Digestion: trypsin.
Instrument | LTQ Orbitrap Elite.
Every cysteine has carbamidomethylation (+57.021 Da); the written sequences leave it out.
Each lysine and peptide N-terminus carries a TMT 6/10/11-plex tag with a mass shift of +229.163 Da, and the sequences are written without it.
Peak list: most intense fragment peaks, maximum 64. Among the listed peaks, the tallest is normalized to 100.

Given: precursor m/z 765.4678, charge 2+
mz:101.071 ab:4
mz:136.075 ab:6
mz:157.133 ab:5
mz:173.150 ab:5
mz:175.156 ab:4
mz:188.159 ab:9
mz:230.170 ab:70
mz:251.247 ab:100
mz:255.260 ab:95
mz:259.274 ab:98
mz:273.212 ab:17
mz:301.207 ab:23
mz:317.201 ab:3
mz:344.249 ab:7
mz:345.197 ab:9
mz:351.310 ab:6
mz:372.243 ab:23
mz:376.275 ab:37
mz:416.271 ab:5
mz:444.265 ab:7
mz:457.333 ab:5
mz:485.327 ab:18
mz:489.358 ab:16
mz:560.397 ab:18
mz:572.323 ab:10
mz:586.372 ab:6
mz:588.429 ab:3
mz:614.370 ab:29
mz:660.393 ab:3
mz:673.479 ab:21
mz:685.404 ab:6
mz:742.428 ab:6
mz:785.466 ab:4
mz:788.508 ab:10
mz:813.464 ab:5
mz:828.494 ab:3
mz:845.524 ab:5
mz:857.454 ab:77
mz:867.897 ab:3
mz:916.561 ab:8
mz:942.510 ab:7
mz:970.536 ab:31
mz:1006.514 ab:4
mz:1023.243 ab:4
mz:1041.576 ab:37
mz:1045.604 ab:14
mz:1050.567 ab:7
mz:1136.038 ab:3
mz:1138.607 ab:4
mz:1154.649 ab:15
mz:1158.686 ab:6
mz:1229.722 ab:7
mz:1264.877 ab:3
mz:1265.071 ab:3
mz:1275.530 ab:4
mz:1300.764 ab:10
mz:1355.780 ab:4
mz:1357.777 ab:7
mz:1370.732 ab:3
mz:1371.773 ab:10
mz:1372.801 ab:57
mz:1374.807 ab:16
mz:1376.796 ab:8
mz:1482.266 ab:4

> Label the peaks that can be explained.
101.071 -> Q immonium; 230.170 -> intact tag; 273.212 -> a1; 301.207 -> b1; 344.249 -> a2; 372.243 -> b2; 376.275 -> y1; 457.333 -> a3; 485.327 -> b3; 489.358 -> y2; 560.397 -> y3; 586.372 -> a4; 614.370 -> b4; 673.479 -> y4; 742.428 -> b5; 788.508 -> y5; 857.454 -> b6; 916.561 -> y6; 970.536 -> b7; 1041.576 -> b8; 1045.604 -> y7; 1154.649 -> b9; 1158.686 -> y8; 1229.722 -> y9

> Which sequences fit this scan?
AALEQDLAIK
Assignment confidence: 0.99

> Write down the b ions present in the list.
b1, b2, b3, b4, b5, b6, b7, b8 and b9.

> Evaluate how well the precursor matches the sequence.
From the calculated m/z, 765.4688, an error of -1.3 ppm follows.